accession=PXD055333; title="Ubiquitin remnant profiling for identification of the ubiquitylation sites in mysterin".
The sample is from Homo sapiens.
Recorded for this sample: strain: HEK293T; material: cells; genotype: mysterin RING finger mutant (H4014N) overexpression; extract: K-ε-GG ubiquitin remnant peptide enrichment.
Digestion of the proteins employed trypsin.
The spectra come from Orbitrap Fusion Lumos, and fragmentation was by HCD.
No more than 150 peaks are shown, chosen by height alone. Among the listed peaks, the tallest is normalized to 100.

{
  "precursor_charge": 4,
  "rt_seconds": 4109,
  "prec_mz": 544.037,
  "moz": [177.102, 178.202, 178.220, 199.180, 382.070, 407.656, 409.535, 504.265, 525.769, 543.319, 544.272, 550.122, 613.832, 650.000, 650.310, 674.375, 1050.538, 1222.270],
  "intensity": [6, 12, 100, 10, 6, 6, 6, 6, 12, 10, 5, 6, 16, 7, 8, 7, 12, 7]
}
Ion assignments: 650.310 (b6), 1050.538 (b9 +IRM), 525.769 (b9++)
Best hit: KSM[Oxidation]STVIRMPDGGFRLFSK 45%; alternatively KSMSTVIRM[Oxidation]PDGGFRLFSK 15%; alternatively none of these 40%
The doubt is over which residue is modified.
Precursor neutral mass: 2172.119 Da